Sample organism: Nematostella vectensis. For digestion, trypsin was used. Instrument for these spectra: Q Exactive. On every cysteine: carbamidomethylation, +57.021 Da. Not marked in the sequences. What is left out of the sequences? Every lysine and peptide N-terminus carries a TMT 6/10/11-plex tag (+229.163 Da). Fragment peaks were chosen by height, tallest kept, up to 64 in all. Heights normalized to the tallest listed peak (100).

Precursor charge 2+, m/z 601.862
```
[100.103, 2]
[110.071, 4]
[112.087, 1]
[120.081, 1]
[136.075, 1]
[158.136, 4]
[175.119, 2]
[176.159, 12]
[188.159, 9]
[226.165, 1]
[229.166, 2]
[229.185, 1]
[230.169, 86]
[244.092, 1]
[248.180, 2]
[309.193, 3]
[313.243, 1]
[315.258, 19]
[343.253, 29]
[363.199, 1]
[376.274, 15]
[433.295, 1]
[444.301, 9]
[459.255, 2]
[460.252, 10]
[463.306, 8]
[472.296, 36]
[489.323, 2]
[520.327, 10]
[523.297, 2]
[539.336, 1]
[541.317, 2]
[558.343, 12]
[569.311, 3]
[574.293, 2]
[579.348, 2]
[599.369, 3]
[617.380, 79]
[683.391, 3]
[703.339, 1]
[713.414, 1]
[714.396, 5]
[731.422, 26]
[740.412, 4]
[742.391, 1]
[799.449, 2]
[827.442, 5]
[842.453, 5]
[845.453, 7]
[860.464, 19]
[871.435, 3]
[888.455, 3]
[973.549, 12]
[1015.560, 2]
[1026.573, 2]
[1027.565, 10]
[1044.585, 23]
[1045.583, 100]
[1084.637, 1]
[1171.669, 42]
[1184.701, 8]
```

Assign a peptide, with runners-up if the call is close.
LENPGSK [0.99]

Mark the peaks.
y1 = 376.27 | y2 = 463.31 | y3 = 520.33 | y4 = 617.38 | y4(2+) = 309.19 | y5 = 731.42 | y6 = 860.46 | b1 = 343.25 | b2 = 472.30 | b4 = 683.39 | b5 = 740.41 | b6 = 827.44 | y4-H2O = 599.37 | y5-H2O = 713.41 | y5-NH3 = 714.40 | y6-H2O = 842.45 | b3-NH3 = 569.31 | a1 = 315.26 | a2 = 444.30 | a3 = 558.34 | a6 = 799.45 | internal EN = 244.09 | tag ion = 230.17

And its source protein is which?
Ran GTPase-activating protein 1 (NEMVEDRAFT_v1g218953, A7SXB3), residues 195 to 201.

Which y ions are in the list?
y1, y2, y3, y4, y5 and y6.

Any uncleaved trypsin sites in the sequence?
No missed sites.